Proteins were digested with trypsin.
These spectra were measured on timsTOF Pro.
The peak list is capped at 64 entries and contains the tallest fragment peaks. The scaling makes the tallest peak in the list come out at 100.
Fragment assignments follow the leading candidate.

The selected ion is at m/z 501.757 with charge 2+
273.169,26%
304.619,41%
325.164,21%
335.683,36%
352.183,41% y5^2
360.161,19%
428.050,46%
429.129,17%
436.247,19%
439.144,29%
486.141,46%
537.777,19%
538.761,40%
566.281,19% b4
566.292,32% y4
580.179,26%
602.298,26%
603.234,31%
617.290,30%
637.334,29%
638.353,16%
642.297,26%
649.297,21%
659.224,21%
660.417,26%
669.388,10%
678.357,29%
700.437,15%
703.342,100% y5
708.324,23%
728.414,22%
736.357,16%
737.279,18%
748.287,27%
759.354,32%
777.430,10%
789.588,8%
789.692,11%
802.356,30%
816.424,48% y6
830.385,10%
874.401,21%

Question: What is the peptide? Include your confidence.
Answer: WIHEVYR 95%

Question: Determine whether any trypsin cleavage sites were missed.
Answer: No.

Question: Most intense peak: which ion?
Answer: Peak m/z 703.342 -> y5: the last 5 residues (HEVYR), charge 1+.

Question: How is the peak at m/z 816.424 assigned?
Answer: m/z 816.424 is due to y6, that is, the last 6 residues (IHEVYR), charge 1+.